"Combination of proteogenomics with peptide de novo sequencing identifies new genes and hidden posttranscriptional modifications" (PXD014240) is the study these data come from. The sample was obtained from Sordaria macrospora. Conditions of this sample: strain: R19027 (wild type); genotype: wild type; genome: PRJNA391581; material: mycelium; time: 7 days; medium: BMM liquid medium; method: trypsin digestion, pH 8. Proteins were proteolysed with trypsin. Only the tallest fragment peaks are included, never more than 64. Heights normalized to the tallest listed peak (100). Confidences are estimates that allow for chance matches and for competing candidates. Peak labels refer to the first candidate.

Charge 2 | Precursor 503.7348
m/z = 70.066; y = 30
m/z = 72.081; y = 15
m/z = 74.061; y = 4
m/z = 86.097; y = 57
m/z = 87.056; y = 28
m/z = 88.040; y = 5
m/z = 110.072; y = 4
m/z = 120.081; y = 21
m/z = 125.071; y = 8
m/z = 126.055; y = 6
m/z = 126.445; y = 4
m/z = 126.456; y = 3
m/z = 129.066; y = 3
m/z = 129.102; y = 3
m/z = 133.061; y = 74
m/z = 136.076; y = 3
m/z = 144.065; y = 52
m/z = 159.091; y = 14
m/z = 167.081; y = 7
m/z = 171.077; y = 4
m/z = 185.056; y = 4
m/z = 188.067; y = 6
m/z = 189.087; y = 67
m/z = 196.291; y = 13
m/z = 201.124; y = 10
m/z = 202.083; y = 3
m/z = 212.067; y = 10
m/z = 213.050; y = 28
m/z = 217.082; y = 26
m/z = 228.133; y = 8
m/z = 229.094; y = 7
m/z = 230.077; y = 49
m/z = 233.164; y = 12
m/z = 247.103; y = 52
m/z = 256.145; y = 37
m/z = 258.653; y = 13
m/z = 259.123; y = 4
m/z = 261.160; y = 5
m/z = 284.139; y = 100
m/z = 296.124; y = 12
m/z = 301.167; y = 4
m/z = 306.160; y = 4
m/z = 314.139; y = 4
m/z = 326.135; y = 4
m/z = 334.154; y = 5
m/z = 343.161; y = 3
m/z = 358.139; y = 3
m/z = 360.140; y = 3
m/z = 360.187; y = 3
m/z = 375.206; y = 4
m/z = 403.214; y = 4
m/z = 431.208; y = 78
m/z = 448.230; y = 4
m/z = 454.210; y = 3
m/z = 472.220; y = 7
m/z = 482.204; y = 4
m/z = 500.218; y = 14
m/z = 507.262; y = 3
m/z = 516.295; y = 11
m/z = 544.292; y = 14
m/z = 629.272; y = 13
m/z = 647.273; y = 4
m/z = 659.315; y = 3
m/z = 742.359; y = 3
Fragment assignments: imm P = 70.066, imm T = 74.061, imm L/I = 86.097, imm N = 87.056, a1 = 88.040, imm F = 120.081, y1 = 133.061, imm W = 159.091, a2 = 189.087, b2 = 217.082, IN internal = 228.133, y2-H2O = 229.094, y2-NH3 = 230.077, FI-CO internal = 233.164, y2 = 247.103, PW-CO internal = 256.145, FI internal = 261.160, PW internal = 284.139, b3-H2O = 296.124, WF-CO internal = 306.160, b3 = 314.139, WF internal = 334.154, y3-NH3 = 343.161, y3 = 360.187, FIN internal = 375.206, PWF internal = 431.208, a4 = 472.220, b4-H2O = 482.204, b4 = 500.218, y4 = 507.262, PWFI internal = 544.292, b5-H2O = 629.272, b5 = 647.273, b6-H2O = 742.359
Sequences that fit:
1) DTPWFINN | very strong, 99%
Modifications: none; Chemical formula: C47H63N11O14; Theoretical neutral mass: 1005.4556 Da; Share of listed intensity explained: 76%; Bond coverage: 6 of 7; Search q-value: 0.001; Source protein: methylmalonate-semialdehyde dehydrogenase (CoA acylating) (SMACR_04851, A0A8S8ZY10); Residues: 90-97; Residues the ladder does not order: D1-T2